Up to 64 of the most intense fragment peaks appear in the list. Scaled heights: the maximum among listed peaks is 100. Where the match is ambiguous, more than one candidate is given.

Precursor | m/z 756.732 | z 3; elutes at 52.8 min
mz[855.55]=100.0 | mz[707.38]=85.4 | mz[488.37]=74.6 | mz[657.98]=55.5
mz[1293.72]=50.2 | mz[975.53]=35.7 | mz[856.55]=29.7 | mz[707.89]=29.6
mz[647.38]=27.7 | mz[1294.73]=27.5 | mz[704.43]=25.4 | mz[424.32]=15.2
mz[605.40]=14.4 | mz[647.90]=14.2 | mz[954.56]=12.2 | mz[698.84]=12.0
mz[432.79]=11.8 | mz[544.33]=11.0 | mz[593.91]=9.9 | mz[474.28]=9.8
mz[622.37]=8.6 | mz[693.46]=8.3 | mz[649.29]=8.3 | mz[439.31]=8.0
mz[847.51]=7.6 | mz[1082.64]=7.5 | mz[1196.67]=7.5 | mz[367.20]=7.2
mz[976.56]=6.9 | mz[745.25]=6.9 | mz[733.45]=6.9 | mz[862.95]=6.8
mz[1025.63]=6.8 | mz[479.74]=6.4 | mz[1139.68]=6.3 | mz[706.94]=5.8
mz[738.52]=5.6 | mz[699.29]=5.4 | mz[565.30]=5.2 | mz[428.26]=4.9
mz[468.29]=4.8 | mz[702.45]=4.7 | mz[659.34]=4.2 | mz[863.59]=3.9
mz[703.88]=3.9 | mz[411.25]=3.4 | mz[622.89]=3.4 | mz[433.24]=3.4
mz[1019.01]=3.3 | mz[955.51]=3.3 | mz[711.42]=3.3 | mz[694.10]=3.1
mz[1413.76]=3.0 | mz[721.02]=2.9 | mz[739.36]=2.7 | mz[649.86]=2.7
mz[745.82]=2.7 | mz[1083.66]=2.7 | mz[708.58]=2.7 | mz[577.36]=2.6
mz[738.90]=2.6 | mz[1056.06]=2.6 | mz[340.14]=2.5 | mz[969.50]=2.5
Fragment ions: {"y5": 544.33, "y6": 659.34, "y8": 855.55, "y8^2+": 428.26, "y9": 954.56, "y10": 1025.63, "y11": 1082.64, "y12": 1139.68, "y13": 1196.67, "y14": 1293.72, "y14^2+": 647.38, "y15^2+": 711.42, "b1": 468.29, "b2": 605.40, "b3": 733.45, "b3^2+": 367.20, "b4": 847.51, "b4^2+": 424.32, "b5": 975.53, "b5^2+": 488.37, "b7^2+": 565.30, "b8^2+": 593.91, "b9^2+": 622.37, "b10^2+": 657.98, "b11": 1413.76, "b11^2+": 707.38, "b14^2+": 862.95, "b16^2+": 969.50, "b17^2+": 1019.01, "y15-H2O^2+": 702.45, "a2": 577.36, "b10-H2O^2+ or b10-NH3^2+": 649.29, "b11-NH3^2+ or b11-H2O^2+": 698.84, "y8 13C": 856.55, "y9 13C": 955.51, "b5 13C": 976.56, "y11 13C": 1083.66, "y14 13C": 1294.73}
Proposed peptides: {"[+304.2071]-YHQNQPGGGAVPVDNVVGR": "almost certain"}
Formula: C92[13C]7H155N29[15N]2O30
Theoretical neutral mass: 2267.1732 Da
Backbone bonds with an ion: 15 of 18
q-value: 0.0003
From protein: Signal peptidase I (KY5_5782, A0A291QG76)
Position in protein: 140-158
Measured neutral mass: 2267.174 Da
Order taken from the database: P12-V13, N15-V16, G18-R19

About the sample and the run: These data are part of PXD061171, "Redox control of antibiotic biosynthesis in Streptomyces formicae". Species: Streptomyces formicae. Sample conditions: material: whole-cell biomass; medium: SFM agar; time: 5 days growth. Digest: trypsin. Spectra were acquired by CID fragmentation; the instrument was Orbitrap Eclipse. Fragments were measured at unit resolution, so match them within 0.5 m/z.